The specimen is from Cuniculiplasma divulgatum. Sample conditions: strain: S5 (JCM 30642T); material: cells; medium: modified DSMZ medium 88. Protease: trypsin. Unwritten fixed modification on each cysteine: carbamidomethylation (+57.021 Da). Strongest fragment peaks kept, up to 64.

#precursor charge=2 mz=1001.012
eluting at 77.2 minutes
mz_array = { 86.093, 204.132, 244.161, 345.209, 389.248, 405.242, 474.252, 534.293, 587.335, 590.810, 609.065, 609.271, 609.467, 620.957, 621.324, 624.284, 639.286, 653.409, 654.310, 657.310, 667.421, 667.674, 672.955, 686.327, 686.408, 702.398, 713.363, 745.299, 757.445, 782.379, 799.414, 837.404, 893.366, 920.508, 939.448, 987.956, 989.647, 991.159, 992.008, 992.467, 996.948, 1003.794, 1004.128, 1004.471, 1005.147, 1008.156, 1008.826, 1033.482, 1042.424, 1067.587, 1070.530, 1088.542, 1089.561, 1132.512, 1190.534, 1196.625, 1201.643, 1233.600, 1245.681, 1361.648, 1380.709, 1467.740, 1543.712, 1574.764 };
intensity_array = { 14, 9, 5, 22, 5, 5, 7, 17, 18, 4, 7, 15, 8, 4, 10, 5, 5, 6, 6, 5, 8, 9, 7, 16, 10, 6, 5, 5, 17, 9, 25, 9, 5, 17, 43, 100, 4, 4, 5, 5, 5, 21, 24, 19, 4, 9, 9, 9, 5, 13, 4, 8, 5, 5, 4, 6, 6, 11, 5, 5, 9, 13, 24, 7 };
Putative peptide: VDLVDHIASTISESPVTAF, possible
Neutral mass: 2000.009 Da
Ions assigned: 534.293 y5+, 621.324 y6+, 837.404 y8+, 992.008 precursor-H2O++, 1380.709 b13+, 1467.740 b14+, 1574.764 y15+